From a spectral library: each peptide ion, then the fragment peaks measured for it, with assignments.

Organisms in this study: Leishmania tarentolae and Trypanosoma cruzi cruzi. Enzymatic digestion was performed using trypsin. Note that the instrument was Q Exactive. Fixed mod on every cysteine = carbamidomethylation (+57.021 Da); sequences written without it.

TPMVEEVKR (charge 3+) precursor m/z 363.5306
80.494 / 6.8
84.045 / 8.3 imm E-H2O
84.081 / 11.8 imm K-NH3
104.053 / 7.4 imm M
105.758 / 8.6
109.993 / 6.5
111.898 / 8.2
117.767 / 7.2
129.102 / 11.5
133.125 / 6.6
149.023 / 37.9
153.102 / 10.7
166.416 / 6.8
187.641 / 7.0
201.645 / 12.0 y3^2+
203.120 / 11.3
229.099 / 9.4
232.930 / 7.8
237.976 / 8.3
239.727 / 8.5
251.047 / 14.6
253.075 / 13.2
279.054 / 29.8
297.064 / 100.0
301.131 / 11.8
305.164 / 12.2
315.076 / 9.0
319.141 / 10.1
380.222 / 9.8 y6^2+
445.738 / 13.6 y7^2+
531.325 / 9.4 y4
660.364 / 22.9 y5
Posterior probability: 99%

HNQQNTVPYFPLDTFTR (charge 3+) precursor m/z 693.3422
175.119 / 7.0 y1
183.149 / 7.4 internal-PL-CO
191.119 / 4.5
198.088 / 6.8
211.144 / 3.2 internal-PL
223.156 / 3.8
233.129 / 51.0 internal-PY-CO
245.129 / 2.1 internal-FP
251.150 / 6.0
252.110 / 10.4 b2
259.141 / 2.1 y2-NH3
261.124 / 58.2 internal-PY
303.126 / 2.1 b5-NH3^2+
311.638 / 4.1 b5^2+
326.176 / 3.3
330.646 / 2.6
339.160 / 7.2
339.654 / 3.9
340.149 / 3.1
344.643 / 9.6
353.157 / 33.2 b6-H2O^2+
362.162 / 28.0 b6^2+
371.169 / 2.0 internal-NQQ
380.160 / 6.4
389.192 / 2.4
397.195 / 3.5
402.692 / 4.6 b7-H2O^2+
408.193 / 15.5 internal-PYF
411.697 / 2.2 b7^2+
423.236 / 2.0 y3
425.227 / 14.9 y7^2+
498.762 / 6.7 y8^2+
508.228 / 14.6 b4
524.284 / 28.8 y4
568.250 / 2.2
606.337 / 2.0
622.270 / 16.1 b5
628.820 / 4.4 y10^2+
639.312 / 15.2 y5
679.291 / 5.4
688.281 / 2.5
695.322 / 2.4 a6
705.308 / 35.9 b6-H2O
723.319 / 28.7 b6
752.395 / 12.1 y6
776.386 / 3.6
777.370 / 2.4
778.365 / 5.8
787.350 / 4.0
794.392 / 7.9 a7
804.376 / 17.7 b7-H2O
805.369 / 11.2
822.387 / 34.3 b7
832.426 / 3.7 y7-NH3
849.448 / 100.0 y7
900.475 / 2.4
996.517 / 27.0 y8
1018.098 / 3.1
1082.508 / 8.2 b9
1159.580 / 13.1 y9
1229.582 / 3.1 b10
1238.624 / 2.3 y10-H2O
1239.610 / 2.3 y10-NH3
1256.634 / 92.6 y10
Posterior probability: 99%

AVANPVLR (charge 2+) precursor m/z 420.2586
64.743 / 3.2
68.083 / 4.2
68.087 / 9.5
72.081 / 46.2 imm V
97.579 / 3.2
134.777 / 2.9
141.066 / 3.1
143.118 / 100.0 a2
158.093 / 6.4 y1-NH3
169.061 / 5.0
171.112 / 53.0 b2
173.299 / 2.9
175.119 / 10.0 y1
186.088 / 7.0 internal-AN
197.128 / 3.8 internal-PV
242.148 / 5.4 b3
242.665 / 18.9 y4^2+
282.659 / 7.9
318.178 / 4.4
359.898 / 3.1
460.850 / 3.3
467.299 / 5.5 y4-NH3
484.324 / 45.9 y4
563.263 / 3.2
577.786 / 3.3
578.053 / 3.5
598.364 / 11.2 y5
669.405 / 37.6 y6
758.090 / 3.6
Posterior probability: 98%

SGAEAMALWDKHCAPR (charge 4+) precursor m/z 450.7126
127.087 / 15.1
129.066 / 18.5
129.102 / 55.4
130.065 / 28.1
130.086 / 14.9
132.081 / 9.9
136.076 / 100.0
141.102 / 13.0
145.061 / 57.8 b2
155.081 / 13.7
157.134 / 15.5
159.092 / 62.9 imm W
159.113 / 57.5
171.076 / 10.7
173.092 / 32.5
175.090 / 13.4
175.119 / 33.7 y1
178.053 / 9.6
194.538 / 7.8
201.087 / 46.1
203.085 / 23.9
206.031 / 8.7
210.025 / 8.1
216.098 / 19.5 b3
217.301 / 7.6
226.119 / 14.6
231.063 / 7.7
231.123 / 12.6
244.130 / 12.0
245.093 / 9.3
258.108 / 18.3 internal-GAE
272.125 / 15.7 internal-AEA
272.173 / 28.1 y2
274.123 / 17.0 internal-AMA
283.144 / 41.1
300.663 / 7.3
314.115 / 11.3
343.209 / 20.6 y3
345.142 / 10.8 b4
385.203 / 9.3
398.165 / 9.7 b5-H2O
414.151 / 11.4
416.178 / 19.8 b5
442.211 / 9.3 y7^2+
487.298 / 12.2
503.240 / 50.2 y4
590.309 / 62.2
591.798 / 11.8 y9^2+
640.300 / 62.2 y5
737.378 / 31.9
768.393 / 23.6 y6
883.422 / 31.5 y7
967.450 / 8.7
981.152 / 7.7
1621.048 / 9.6
1689.420 / 8.9
Posterior probability: 99%

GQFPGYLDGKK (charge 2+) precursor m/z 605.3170
87.055 / 8.4
89.118 / 5.4
92.090 / 7.0
95.419 / 6.4
120.081 / 17.6 imm F
129.066 / 8.3
129.102 / 9.2 y1-H2O
130.086 / 7.3 y1-NH3
132.076 / 24.0
135.766 / 8.0
147.112 / 9.7 y1
169.061 / 27.2 b2-NH3
175.118 / 9.8
186.087 / 100.0 b2
189.273 / 6.7
210.024 / 28.8
226.020 / 5.8
226.082 / 21.2
243.108 / 29.0
255.144 / 9.0
318.144 / 6.6 internal-PGY
332.229 / 11.1 y3
340.123 / 7.8
350.443 / 5.6
357.151 / 23.1
363.951 / 5.9
366.966 / 8.2
411.196 / 7.1
411.304 / 5.4
439.241 / 24.5 y8^2+
443.237 / 20.3
447.257 / 7.5 y4
456.219 / 14.1
459.760 / 7.1
495.953 / 7.1
512.771 / 11.8 y9^2+
542.299 / 28.0
546.254 / 10.3 internal-PGYLD
581.080 / 6.9
641.373 / 31.8
707.191 / 6.4
754.457 / 55.5
764.445 / 7.2
780.422 / 14.2 y7
853.526 / 15.4
859.469 / 8.0 y8-H2O
877.473 / 82.2 y8
967.565 / 27.2
1024.545 / 17.1 y9
Posterior probability: 99%